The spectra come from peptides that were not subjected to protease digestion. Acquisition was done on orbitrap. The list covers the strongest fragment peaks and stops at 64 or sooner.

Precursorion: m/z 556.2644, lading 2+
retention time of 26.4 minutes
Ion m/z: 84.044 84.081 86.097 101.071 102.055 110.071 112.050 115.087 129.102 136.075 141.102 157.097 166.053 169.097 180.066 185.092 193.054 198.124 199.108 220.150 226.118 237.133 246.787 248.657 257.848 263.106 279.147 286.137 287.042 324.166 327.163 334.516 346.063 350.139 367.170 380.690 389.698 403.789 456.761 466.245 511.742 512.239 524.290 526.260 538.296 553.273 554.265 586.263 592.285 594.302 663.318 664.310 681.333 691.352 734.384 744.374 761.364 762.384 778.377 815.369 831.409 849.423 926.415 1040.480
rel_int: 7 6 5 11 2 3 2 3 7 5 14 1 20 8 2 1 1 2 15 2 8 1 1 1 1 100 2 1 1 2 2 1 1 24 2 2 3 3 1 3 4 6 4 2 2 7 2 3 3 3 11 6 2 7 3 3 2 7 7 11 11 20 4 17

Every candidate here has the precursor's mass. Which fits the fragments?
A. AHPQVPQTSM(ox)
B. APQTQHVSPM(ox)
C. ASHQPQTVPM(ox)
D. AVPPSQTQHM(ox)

Select B (APQTQHVSPM(ox)).

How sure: 99%
Ion assignments:
immonium Q-NH3	84.044
immonium Q	101.071
y1-CH4SO	102.055
immonium H	110.071
a2	141.102
internal SP-CO	157.097
y1	166.053
b2	169.097
internal SP	185.092
internal PQ-CO	198.124
y2-CH4SO	199.108
internal PQ	226.118
internal HV	237.133
y2	263.106
b3-H2O	279.147
y3-CH4SO	286.137
internal HVS	324.166
internal PQT	327.163
y3	350.139
internal TQH	367.170
y9-H2O^2+	511.742
b5	526.260
y5	586.263
internal PQTQH	592.285
b6	663.318
internal PQTQHV	691.352
b7-H2O	744.374
b7	762.384
y7	815.369
b8-H2O	831.409
b8	849.423
y9	1040.480